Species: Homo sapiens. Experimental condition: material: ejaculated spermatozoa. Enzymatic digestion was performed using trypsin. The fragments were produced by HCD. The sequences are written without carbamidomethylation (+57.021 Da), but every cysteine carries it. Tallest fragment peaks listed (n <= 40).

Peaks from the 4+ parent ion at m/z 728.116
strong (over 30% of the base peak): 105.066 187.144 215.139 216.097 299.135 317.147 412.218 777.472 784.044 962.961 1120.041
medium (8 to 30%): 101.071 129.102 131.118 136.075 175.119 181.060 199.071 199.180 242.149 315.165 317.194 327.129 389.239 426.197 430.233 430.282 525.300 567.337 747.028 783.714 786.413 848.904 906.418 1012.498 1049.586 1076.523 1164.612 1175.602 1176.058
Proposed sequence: SQTIIQSGAVIDCEDKN[Deamidated]GNTPLHIAAR - 98%
Mods: deamidation on N17 | Molecular formula: C121H201N37O44S | Bond coverage: 16 of 26 | Precursor neutral mass: 2908.435 Da | Residues whose order the peaks leave open: S1-Q2, I5-Q6, G8-A9, C13-K16, G18-T20, P21-L22
Matched peaks: 101.071 (imm. Q), 175.119 (y1), 187.144 (int TI-CO), 199.071 (b2-NH3), 215.139 (int TI), 216.097 (b2), 242.149 (int IQ), 299.135 (b3-H2O), 315.165 (int SGAV), 317.147 (b3), 317.194 (y3), 389.239 (y7++), 412.218 (b4-H2O), 430.233 (b4), 430.282 (y4), 525.300 (y10++), 567.337 (y5), 747.028 (y21+++), 777.472 (y7), 848.904 (y15++), 906.418 (y16++), 962.961 (y17++), 1012.498 (y18++), 1049.586 (y10), 1076.523 (y20++), 1120.041 (y21++), 1164.612 (y11)